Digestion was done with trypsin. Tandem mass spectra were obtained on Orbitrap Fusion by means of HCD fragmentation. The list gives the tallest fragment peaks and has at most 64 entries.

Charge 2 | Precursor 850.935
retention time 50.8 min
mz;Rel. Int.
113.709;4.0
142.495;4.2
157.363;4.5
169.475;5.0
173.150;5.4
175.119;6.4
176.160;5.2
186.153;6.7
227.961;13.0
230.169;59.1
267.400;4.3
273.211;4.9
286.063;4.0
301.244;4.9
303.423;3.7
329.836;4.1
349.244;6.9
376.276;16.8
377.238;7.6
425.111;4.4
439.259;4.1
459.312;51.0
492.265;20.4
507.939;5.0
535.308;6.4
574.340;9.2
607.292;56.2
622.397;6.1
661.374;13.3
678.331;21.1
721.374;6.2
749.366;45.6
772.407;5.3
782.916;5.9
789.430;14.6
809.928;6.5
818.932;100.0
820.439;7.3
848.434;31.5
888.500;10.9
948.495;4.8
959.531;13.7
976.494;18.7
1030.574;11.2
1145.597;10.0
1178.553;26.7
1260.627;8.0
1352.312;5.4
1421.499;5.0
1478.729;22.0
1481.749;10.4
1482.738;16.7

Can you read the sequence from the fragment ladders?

Since the precursor at m/z 850.935 has charge 2+, its neutral mass is 1699.855 Da.

b series, N-terminal residue first, counted from a proton (1.007):
b1 377.238: +376.231 = F with the terminal +229.16
b2 492.265: +115.027 = D
b3 607.292: +115.027 = D
b4 678.331: +71.039 = A
b5 749.366: +71.035 = A
b6 848.434: +99.068 = V
b7 976.494: +128.060 = Q
b9 1178.553: +202.059 = possibly A + M, or D + S
How far from the last b ion to MH+ minus water? 504.30 = possibly K(+229.16) + M(+15.99)

The steps fix (+229.16)-FDDAAVQ{202.059}{504.30}, where a mass stands for residues that they leave open.

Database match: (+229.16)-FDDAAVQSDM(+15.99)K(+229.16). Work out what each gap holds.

SD weighs 202.059, for the gap of 202.059.
M(+15.99)K(+229.16) weighs 504.293, for the gap of 504.30.
Calculated mass 1699.849 Da; observed 1699.855 Da.

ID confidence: 0.99
Matched peaks:
* 376.276 = y1
* 377.238 = b1
* 492.265 = b2
* 607.292 = b3
* 678.331 = b4
* 749.366 = b5
* 848.434 = b6
* 976.494 = b7
* 1178.553 = b9
* 459.312 = y2-CH4SO
* 574.340 = y3-CH4SO
* 661.374 = y4-CH4SO
* 789.430 = y5-CH4SO
* 888.500 = y6-CH4SO
* 959.531 = y7-CH4SO
* 1030.574 = y8-CH4SO
* 1145.597 = y9-CH4SO
* 1260.627 = y10-CH4SO
* 349.244 = a1
* 721.374 = a5
* 820.439 = a6
* 948.495 = a7
* 818.932 = precursor-CH4SO^2+
* 230.169 = intact tag